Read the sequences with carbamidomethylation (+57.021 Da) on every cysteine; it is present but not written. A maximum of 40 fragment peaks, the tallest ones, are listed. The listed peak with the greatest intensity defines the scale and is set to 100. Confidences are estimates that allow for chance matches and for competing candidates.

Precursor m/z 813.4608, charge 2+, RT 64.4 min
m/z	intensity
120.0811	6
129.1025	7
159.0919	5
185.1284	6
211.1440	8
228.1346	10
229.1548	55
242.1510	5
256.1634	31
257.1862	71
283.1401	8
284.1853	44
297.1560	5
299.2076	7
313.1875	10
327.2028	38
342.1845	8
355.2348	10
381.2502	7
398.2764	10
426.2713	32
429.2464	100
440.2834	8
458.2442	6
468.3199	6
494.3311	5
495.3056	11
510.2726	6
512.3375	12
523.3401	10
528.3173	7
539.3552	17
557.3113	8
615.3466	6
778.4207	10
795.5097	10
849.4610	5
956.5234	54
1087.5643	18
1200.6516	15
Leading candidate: AALAVLMPMLSVPGQK
Confidence in the match: high
Molecular formula: C73H128N18O19S2
Monoisotopic mass: 1624.9045 Da
Explained intensity: 54%
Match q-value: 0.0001
Organism: Myxococcus xanthus
Assignments: 429.2464 -> y(4), 956.5234 -> y(9), 327.2028 -> b(4), 426.2713 -> b(5), 256.1634 -> b(3), 1087.5643 -> y(10), 539.3552 -> b(6), 1200.6516 -> y(11), 398.2764 -> a(5), 355.2348 -> ALAV internal, 342.1845 -> LMP internal, 283.1401 -> PGQ internal, 528.3173 -> y(5), 299.2076 -> a(4), 129.1025 -> y(1)-H2O, 615.3466 -> y(6), 185.1284 -> AL internal

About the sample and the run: Origin (species): Myxococcus xanthus DK 1622. Recorded for this sample: strain: DK1622 derivative. Digestion of the proteins employed trypsin. Data acquired on Q Exactive.